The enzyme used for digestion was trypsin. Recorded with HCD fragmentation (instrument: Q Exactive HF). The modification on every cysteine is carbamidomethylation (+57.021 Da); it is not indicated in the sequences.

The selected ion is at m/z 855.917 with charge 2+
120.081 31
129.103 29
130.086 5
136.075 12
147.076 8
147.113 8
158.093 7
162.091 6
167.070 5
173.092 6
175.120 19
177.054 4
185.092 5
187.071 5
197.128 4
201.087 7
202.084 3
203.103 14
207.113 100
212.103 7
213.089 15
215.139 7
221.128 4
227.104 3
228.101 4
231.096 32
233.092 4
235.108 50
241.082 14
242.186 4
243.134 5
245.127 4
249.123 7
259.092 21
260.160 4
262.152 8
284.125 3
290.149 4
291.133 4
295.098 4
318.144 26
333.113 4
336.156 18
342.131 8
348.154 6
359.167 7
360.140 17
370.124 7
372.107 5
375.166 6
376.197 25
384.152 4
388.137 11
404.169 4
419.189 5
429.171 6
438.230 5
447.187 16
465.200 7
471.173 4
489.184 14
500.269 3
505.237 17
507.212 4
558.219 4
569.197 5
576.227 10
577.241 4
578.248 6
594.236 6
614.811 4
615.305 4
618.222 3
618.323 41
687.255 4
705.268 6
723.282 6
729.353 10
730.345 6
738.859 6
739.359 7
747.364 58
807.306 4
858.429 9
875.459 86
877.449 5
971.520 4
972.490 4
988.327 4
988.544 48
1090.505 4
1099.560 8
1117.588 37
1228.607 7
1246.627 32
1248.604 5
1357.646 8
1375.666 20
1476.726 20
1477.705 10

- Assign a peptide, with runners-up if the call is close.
  1. SFTEEEIKELENSR (0.99)

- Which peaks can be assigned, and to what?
  y1 (175.120), y2 (262.152), y3 (376.197), y4 (505.237), y5 (618.323), y6 (747.364), y7 (875.459), y7++ (438.230), y8 (988.544), y9 (1117.588), y10 (1246.627), y11 (1375.666), y12 (1476.726), y12++ (738.859), b2 (235.108), b3 (336.156), b4 (465.200), b5 (594.236), b6 (723.282), y1-NH3 (158.093), y2-NH3 (245.127), y3-NH3 (359.167), y6-H2O (729.353), y6-NH3 (730.345), y7-NH3 (858.429), y8-NH3 (971.520), y10-H2O++ (614.811), y10-NH3++ (615.305), b3-H2O (318.144), b4-H2O (447.187), b5-H2O (576.227), b6-H2O (705.268), a2 (207.113), internal NS (202.084), internal EI-CO (215.139), internal FT-CO (221.128), internal EE-H2O (241.082), internal IK (242.186), internal EI (243.134), internal FT (249.123), internal EE (259.092), internal TEE-H2O (342.131), internal TEE (360.140), internal EEE-H2O (370.124), internal EEE (388.137), internal TEEE (489.184), internal EEIK (500.269), internal FTEE (507.212), imm(F) (120.081), y12++ isotope (739.359)

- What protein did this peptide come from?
  Alpha-1,3-mannosyltransferase MNN1 (MNN1, P39106), residues 745 to 758.

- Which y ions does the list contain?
  y1, y2, y3, y4, y5, y6, y7, y8, y9, y10, y11 and y12.

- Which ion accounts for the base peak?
  Ion: a2. m/z: 207.113. Corresponds to the first 2 residues (SF), charge 1+, minus CO.